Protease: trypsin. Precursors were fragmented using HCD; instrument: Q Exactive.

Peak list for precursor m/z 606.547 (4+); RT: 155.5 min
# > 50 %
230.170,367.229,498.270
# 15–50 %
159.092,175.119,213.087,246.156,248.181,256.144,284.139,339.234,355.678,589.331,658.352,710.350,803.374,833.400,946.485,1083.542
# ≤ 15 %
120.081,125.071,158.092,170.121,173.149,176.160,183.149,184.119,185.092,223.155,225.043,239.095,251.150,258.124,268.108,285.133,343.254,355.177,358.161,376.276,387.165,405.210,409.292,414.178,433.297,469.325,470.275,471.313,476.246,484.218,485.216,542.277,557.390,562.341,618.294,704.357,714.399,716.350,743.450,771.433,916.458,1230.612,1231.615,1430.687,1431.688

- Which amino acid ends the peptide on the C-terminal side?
  It is arginine (R).

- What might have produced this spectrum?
  [TMT6plex]-HMPDPWAEFHLEDIATER 99%

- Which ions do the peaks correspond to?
  175.119 y1 | 405.210 y3 | 476.246 y4 | 589.331 y5 | 704.357 y6 | 833.400 y7 | 946.485 y8 | 1083.542 y9 | 542.277 y9²⁺ | 1230.612 y10 | 1430.687 y12 | 367.229 b1 | 184.119 b1²⁺ | 498.270 b2 | 710.350 b4 | 355.678 b4²⁺ | 158.092 y1-NH3 | 339.234 a1 | 470.275 a2 | 185.092 PD-CO internal | 213.087 PD internal | 223.155 HL-CO internal | 251.150 HL internal | 256.144 PW-CO internal | 258.124 WA internal | 284.139 PW internal | 285.133 FH internal | 355.177 PWA internal | 358.161 LED internal | 387.165 WAE internal | 414.178 EFH internal | 484.218 PWAE internal | 485.216 AEFH internal | 120.081 imm F | 159.092 imm W | 230.170 cleaved tag | 1231.615 y10 isotope | 1431.688 y12 isotope